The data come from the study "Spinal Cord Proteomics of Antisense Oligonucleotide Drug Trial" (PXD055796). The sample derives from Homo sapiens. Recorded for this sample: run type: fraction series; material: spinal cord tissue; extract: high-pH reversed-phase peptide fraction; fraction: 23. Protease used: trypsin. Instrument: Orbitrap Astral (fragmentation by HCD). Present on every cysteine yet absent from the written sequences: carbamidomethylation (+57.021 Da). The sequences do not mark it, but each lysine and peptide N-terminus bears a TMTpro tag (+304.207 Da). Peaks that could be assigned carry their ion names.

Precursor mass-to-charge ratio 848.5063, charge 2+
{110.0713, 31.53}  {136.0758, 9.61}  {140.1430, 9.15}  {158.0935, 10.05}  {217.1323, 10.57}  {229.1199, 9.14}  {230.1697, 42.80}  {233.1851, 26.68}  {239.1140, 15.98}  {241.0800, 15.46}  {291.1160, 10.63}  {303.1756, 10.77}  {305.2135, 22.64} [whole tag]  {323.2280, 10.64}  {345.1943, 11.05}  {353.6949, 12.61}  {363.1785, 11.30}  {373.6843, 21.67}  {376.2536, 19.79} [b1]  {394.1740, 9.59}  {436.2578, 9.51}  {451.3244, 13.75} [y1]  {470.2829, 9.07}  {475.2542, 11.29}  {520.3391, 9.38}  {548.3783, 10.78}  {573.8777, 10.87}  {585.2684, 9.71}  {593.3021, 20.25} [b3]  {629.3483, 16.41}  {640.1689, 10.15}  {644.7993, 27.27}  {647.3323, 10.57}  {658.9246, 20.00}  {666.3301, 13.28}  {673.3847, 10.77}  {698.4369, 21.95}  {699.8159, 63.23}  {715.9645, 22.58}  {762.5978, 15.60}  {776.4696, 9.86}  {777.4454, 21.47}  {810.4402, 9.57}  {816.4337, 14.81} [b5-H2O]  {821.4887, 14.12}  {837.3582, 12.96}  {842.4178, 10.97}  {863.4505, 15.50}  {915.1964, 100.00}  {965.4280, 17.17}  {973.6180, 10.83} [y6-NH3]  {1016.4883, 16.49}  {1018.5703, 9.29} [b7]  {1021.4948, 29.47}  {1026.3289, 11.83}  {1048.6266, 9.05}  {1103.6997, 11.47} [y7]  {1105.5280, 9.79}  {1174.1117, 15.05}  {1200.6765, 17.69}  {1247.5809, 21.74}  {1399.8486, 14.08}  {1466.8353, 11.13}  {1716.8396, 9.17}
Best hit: AGCIQLALNK
How sure: highly likely, 90%
Mass error: -1.1 ppm
Intensity explained: 11%
Bonds covered: 4 of 9
Protein match: Sacsin (SACS, Q9NZJ4)
Residues: 3327-3336
Organism: Homo sapiens
Precursor neutral mass: 1694.998 Da